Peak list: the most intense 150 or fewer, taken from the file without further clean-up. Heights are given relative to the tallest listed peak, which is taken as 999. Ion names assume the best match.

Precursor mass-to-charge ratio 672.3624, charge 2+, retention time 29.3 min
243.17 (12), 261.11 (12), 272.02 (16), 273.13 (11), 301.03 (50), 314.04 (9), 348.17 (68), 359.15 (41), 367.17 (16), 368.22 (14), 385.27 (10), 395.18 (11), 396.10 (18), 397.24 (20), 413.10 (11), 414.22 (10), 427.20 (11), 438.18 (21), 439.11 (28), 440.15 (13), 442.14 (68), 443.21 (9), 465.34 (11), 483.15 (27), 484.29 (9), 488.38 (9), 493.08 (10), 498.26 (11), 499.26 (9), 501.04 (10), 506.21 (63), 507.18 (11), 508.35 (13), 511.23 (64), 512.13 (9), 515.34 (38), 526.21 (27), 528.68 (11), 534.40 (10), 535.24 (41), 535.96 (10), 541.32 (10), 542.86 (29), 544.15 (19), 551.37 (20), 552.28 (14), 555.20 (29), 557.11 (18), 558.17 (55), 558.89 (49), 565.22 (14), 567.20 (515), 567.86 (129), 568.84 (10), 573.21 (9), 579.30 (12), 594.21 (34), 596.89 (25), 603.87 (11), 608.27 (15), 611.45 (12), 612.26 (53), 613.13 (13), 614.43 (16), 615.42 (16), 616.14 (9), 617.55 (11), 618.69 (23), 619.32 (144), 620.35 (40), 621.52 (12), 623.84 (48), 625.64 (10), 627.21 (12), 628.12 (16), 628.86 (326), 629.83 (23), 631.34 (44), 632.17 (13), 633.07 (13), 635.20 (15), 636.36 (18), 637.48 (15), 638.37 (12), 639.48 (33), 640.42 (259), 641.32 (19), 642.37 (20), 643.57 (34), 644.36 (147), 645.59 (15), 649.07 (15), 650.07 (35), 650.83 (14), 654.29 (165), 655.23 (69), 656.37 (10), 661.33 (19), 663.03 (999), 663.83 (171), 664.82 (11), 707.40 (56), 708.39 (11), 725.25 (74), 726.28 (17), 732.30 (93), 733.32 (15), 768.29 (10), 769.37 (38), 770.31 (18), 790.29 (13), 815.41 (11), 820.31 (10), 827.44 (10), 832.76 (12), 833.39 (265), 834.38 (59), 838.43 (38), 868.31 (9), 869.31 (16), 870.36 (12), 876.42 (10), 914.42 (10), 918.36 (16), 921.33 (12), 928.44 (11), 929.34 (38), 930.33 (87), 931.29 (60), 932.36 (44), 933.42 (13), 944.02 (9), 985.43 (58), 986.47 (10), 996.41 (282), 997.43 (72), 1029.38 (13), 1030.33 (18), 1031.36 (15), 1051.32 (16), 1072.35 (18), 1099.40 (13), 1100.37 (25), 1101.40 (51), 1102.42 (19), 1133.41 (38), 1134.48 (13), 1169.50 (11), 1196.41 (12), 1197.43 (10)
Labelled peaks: -
Best match: unknown
Neutral mass: 1342.710 Da

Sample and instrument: Acquisition: CID on Orbitrap Fusion ETD. Fragments were measured at unit resolution, so match them within 0.5 m/z. The sample consists of synthetic peptides.